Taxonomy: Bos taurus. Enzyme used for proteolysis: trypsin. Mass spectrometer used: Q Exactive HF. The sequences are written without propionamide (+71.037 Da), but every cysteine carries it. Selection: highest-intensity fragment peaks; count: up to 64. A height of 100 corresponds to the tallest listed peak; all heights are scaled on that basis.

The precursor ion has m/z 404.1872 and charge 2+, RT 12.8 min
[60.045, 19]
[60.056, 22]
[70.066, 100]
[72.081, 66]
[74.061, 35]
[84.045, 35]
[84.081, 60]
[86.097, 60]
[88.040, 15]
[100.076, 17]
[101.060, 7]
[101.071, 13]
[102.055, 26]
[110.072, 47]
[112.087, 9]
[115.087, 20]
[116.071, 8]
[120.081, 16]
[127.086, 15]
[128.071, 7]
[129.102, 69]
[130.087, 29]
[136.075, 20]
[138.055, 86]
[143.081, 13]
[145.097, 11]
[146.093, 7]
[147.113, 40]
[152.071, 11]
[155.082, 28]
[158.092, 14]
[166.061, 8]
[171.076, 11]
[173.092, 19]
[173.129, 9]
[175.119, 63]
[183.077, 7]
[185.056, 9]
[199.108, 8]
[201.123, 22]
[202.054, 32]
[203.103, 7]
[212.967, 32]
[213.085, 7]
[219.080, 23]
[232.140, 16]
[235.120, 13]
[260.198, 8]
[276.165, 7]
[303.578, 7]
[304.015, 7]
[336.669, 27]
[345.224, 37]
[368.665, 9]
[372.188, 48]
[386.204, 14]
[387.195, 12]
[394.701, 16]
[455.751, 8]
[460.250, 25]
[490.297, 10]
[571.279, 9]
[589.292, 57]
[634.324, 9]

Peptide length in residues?
7 residues.

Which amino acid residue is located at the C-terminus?
Arginine (R)

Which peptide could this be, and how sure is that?
AM(ox)EDLGR
Probability: 0.99

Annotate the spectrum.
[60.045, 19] ?
[60.056, 22] ?
[70.066, 100] ?
[72.081, 66] ?
[74.061, 35] ?
[84.045, 35] imm. E-H2O
[84.081, 60] ?
[86.097, 60] imm. L/I
[88.040, 15] imm. D
[100.076, 17] ?
[101.060, 7] ?
[101.071, 13] ?
[102.055, 26] imm. E
[110.072, 47] ?
[112.087, 9] imm. R-NH3
[115.087, 20] ?
[116.071, 8] ?
[120.081, 16] ?
[127.086, 15] ?
[128.071, 7] ?
[129.102, 69] ?
[130.087, 29] ?
[136.075, 20] ?
[138.055, 86] ?
[143.081, 13] ?
[145.097, 11] ?
[146.093, 7] ?
[147.113, 40] ?
[152.071, 11] ?
[155.082, 28] b2-CH4SO+
[158.092, 14] y1-NH3+
[166.061, 8] ?
[171.076, 11] ?
[173.092, 19] ?
[173.129, 9] ?
[175.119, 63] y1+
[183.077, 7] ?
[185.056, 9] ?
[199.108, 8] ?
[201.123, 22] ?
[202.054, 32] ?
[203.103, 7] ?
[212.967, 32] ?
[213.085, 7] ?
[219.080, 23] b2+
[232.140, 16] y2+
[235.120, 13] ?
[260.198, 8] ?
[276.165, 7] ?
[303.578, 7] ?
[304.015, 7] ?
[336.669, 27] y6-CH4SO++
[345.224, 37] y3+
[368.665, 9] y6++
[372.188, 48] precursor-CH4SO++
[386.204, 14] ?
[387.195, 12] ?
[394.701, 16] ?
[455.751, 8] ?
[460.250, 25] y4+
[490.297, 10] ?
[571.279, 9] y5-H2O+
[589.292, 57] y5+
[634.324, 9] ?

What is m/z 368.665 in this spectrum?
The ion at m/z 368.665 is y6++, corresponding to the last 6 residues (MEDLGR), charge 2+.